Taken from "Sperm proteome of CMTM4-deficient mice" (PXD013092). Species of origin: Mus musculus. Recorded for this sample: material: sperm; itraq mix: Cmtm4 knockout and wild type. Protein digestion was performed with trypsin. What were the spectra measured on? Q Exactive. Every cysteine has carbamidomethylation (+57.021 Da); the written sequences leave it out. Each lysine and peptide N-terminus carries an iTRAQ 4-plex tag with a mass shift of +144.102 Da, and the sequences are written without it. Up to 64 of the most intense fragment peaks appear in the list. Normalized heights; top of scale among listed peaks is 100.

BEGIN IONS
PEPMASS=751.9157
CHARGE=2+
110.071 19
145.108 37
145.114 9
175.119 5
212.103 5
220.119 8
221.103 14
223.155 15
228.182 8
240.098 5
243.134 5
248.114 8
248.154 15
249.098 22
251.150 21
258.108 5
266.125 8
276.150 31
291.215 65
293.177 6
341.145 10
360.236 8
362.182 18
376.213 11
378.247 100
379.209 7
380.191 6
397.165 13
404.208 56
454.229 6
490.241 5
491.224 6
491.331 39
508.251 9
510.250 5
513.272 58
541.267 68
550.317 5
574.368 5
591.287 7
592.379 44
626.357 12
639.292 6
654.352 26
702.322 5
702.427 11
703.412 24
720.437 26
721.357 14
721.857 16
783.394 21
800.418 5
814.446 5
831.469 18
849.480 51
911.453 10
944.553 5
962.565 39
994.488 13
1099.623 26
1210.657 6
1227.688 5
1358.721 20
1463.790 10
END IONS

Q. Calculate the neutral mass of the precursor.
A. That works out to 1501.817 Da: (m/z − 1.00728) × 2.

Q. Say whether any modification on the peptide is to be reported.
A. No, nothing to report.

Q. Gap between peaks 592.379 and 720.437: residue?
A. Difference 128.058, in line with glutamine (Q) (residue mass 128.059).

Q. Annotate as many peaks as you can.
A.
y1: 291.215
y2: 378.247
y3: 491.331
y4: 592.379
y5: 720.437
y6: 849.480
y7: 962.565
y8: 1099.623
y8^2: 550.317
y9: 1227.688
b1: 276.150
b2: 404.208
b3: 541.267
b4: 654.352
b5: 783.394
b6: 911.453
y2-H2O: 360.236
y4-H2O: 574.368
y5-H2O: 702.427
y5-NH3: 703.412
y6-H2O: 831.469
y7-H2O: 944.553
y9-NH3: 1210.657
b7-H2O: 994.488
a1: 248.154
a2: 376.213
a3: 513.272
a4: 626.357
HL-CO internal: 223.155
EQ-H2O internal: 240.098
LE internal: 243.134
HL internal: 251.150
EQ internal: 258.108
QH internal: 266.125
HLE-H2O internal: 362.182
QHL internal: 379.209
HLE internal: 380.191
QHLE internal: 508.251
H immonium: 110.071
tag ion: 145.108

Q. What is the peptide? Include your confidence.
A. MQHLEQTLSK
Estimated probability: 99%

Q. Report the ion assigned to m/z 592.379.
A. m/z 592.379 is assigned as y4, that is, the last 4 residues (TLSK), charge 1+.

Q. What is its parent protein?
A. Alpha-1-antitrypsin 1-1 (Serpina1a, P07758), residues 278 to 287; it is shared, with other genes numbering 2.

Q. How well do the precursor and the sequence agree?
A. Calculated m/z: 751.9156; error: +0.1 ppm.